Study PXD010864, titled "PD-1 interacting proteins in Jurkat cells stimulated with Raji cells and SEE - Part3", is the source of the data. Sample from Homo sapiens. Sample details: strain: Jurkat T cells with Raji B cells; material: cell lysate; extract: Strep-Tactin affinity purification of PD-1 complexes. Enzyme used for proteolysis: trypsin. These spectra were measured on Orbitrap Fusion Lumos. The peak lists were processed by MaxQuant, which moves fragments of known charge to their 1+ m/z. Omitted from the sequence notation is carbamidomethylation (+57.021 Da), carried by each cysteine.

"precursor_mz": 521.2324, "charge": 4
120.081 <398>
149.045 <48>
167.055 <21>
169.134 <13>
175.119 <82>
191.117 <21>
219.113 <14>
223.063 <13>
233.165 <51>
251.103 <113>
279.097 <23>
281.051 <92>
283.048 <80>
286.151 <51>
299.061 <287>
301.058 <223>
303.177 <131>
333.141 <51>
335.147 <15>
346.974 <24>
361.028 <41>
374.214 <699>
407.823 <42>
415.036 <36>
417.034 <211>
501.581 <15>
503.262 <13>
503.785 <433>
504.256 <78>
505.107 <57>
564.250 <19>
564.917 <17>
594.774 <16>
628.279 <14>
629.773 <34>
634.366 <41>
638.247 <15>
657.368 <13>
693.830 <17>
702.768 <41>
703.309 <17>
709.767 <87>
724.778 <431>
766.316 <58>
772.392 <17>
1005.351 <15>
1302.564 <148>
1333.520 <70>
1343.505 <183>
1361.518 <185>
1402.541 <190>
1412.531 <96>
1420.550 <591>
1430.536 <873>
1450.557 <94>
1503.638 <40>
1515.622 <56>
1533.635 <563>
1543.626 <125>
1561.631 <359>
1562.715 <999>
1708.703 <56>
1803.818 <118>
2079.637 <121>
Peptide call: DYLSSATDNPTASSLFAQR plus a calcium ion in place of two protons (+37.947 Da), site not determined 40%; alternatively anything else 60%
Matched peaks:
- y(1), 175.12
- y(2), 303.18
- y(3), 374.21
- y(5), 634.37
- y(17), 1803.82
- b(2), 279.10
- b(9), 1005.35
- b(13), 1361.52
- b(15), 1561.63
- b(16), 1708.70
- y(2)-NH3, 286.15
- y(4)-NH3, 504.26
- b(13)-H2O, 1343.51
- b(14)-H2O, 1430.54
- b(15)-H2O, 1543.63
- a(2), 251.10
- a(13), 1333.52
- a(15), 1533.64
- imm F, 120.08